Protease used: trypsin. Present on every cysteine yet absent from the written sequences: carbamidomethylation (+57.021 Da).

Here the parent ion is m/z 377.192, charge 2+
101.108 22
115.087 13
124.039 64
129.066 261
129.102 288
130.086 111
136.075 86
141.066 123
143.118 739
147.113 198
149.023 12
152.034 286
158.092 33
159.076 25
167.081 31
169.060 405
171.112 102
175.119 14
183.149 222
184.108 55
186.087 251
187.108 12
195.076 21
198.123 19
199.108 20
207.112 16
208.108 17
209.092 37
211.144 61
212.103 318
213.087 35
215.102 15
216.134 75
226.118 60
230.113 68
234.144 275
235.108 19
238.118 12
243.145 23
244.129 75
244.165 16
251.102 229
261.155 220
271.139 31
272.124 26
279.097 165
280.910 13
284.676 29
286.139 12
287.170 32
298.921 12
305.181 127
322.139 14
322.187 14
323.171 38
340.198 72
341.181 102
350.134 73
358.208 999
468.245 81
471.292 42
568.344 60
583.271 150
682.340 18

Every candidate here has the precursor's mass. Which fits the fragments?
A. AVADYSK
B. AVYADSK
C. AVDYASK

The answer is C, AVDYASK.

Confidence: very high, 99%
Annotation:
143.118: a2
129.102: y1-H2O
234.144: y2
147.113: y1
583.271: y5
305.181: y3
130.086: y1-NH3
171.112: b2
136.075: immonium Y
468.245: y4
216.134: y2-H2O
350.134: int(DYA)
287.170: y3-H2O
101.108: immonium K
682.340: y6
322.139: int(YAS)
286.139: b3